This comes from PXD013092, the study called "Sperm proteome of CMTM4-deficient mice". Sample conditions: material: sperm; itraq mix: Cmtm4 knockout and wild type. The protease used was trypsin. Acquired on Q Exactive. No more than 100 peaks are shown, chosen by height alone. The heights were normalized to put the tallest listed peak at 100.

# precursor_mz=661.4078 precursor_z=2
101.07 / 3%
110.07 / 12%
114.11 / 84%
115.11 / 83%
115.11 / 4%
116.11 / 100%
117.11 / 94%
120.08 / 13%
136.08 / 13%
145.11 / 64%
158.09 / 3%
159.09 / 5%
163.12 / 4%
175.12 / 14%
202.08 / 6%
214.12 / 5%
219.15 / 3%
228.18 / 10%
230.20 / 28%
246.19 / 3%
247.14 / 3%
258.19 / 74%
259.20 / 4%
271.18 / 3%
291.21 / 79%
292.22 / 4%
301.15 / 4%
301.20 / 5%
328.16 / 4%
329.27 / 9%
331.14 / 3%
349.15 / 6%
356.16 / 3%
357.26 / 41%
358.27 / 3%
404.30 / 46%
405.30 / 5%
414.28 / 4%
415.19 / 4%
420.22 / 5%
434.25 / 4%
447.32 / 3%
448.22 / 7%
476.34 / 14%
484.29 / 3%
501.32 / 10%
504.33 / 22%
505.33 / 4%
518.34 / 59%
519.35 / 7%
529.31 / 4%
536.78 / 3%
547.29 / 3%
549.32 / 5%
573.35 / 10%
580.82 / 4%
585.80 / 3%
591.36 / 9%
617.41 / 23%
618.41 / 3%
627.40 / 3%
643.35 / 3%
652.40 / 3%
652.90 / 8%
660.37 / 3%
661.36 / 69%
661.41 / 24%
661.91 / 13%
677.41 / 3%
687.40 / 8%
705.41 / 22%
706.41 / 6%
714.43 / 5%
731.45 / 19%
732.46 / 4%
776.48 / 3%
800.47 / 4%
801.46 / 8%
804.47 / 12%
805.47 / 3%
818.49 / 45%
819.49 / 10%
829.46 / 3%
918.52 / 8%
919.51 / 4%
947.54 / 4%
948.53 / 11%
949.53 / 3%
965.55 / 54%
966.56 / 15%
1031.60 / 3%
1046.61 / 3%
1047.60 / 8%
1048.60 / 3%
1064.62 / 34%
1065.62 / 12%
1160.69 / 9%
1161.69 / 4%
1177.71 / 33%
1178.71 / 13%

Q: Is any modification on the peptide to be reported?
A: Reportable modification: yes; an iTRAQ 4-plex tag on the N-terminus and an iTRAQ 4-plex tag on K9.

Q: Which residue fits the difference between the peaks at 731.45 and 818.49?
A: Subtraction gives 87.04, which matches the residue mass of serine (S) (87.03).

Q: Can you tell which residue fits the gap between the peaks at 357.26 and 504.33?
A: Here the gap is 147.07, a match for phenylalanine (F) with its residue mass of 147.07.

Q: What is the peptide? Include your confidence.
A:
  [iTRAQ4plex]-LVFSNVNLK[iTRAQ4plex] [0.99]

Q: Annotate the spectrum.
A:
114.11  tag reporter
115.11  tag reporter
115.11  tag reporter
116.11  tag reporter
117.11  tag reporter
120.08  imm(F)
145.11  whole tag
202.08  int. SN
214.12  int. NV
219.15  int. VF-CO
230.20  a1
247.14  int. VF
258.19  b1
259.20  b1 isotope
291.21  y1
292.22  y1 isotope
301.15  int. SNV
328.16  int. NVN
329.27  a2
331.14  int. FSN-H2O
349.15  int. FSN
357.26  b2
358.27  b2 isotope
404.30  y2
405.30  y2 isotope
415.19  int. SNVN
448.22  int. VFSN
476.34  a3
501.32  y3-NH3
504.33  b3
505.33  b3 isotope
518.34  y3
519.35  y3 isotope
573.35  b4-H2O
591.36  b4
617.41  y4
618.41  y4 isotope
652.40  precursor-H2O 2+
652.90  precursor-NH3 2+
661.41  precursor 2+
661.91  precursor 2+ isotope
677.41  a5
687.40  b5-H2O
705.41  b5
706.41  b5 isotope
714.43  y5-NH3
731.45  y5
732.46  y5 isotope
776.48  a6
800.47  y6-H2O
801.46  y6-NH3
804.47  b6
805.47  b6 isotope
818.49  y6
819.49  y6 isotope
918.52  b7
947.54  y7-H2O
948.53  y7-NH3
949.53  y7-NH3 isotope
965.55  y7
966.56  y7 isotope
1031.60  b8
1046.61  y8-H2O
1047.60  y8-NH3
1048.60  y8-NH3 isotope
1064.62  y8
1065.62  y8 isotope